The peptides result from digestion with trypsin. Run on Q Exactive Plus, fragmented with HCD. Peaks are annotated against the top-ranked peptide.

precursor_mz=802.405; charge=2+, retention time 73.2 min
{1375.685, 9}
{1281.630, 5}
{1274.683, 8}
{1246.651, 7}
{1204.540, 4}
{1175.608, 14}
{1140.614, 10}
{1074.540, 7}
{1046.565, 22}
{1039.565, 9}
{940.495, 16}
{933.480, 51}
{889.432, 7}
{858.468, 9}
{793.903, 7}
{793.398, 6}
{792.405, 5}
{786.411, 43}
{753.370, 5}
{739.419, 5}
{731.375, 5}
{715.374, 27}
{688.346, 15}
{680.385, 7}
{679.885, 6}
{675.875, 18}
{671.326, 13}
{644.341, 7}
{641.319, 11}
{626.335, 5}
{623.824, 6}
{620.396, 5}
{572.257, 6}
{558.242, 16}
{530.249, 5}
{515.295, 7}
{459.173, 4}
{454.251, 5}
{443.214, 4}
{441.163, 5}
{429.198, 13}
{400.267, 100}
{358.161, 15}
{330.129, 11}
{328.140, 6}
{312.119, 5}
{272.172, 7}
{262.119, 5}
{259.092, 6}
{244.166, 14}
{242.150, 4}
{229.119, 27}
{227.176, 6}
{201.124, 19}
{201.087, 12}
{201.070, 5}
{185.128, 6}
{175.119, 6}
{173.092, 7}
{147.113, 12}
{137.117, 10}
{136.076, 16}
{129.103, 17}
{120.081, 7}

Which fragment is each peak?
147.113 is y1, 400.267 is y3, 515.295 is y4, 644.341 is y5, 715.374 is y6, 786.411 is y7, 933.480 is y8, 1046.565 is y9, 1175.608 is y10, 1246.651 is y11, 623.824 is y11²⁺, 1375.685 is y12, 688.346 is y12²⁺, 229.119 is b2, 358.161 is b3, 429.198 is b4, 558.242 is b5, 671.326 is b6, 889.432 is b8, 1204.540 is b11, 129.103 is y1-H2O, 201.124 is a2, 530.249 is a5, 793.398 is precursor-H2O²⁺, 173.092 is internal EA-CO, 201.087 is internal EA, 259.092 is internal EE, 312.119 is internal EEA-H2O, 330.129 is internal EEA, 443.214 is internal EAEL, 459.173 is internal EEAE, 120.081 is immonium F, 793.903 is precursor-H2O²⁺ M+1

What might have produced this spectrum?
1) VEEAELFAAEDPRK, probability 0.99

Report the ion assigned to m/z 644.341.
m/z 644.341 is labelled y5, which refers to the last 5 residues (EDPRK), charge 1+.

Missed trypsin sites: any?
Cleavage did not occur after R13; the total is 1.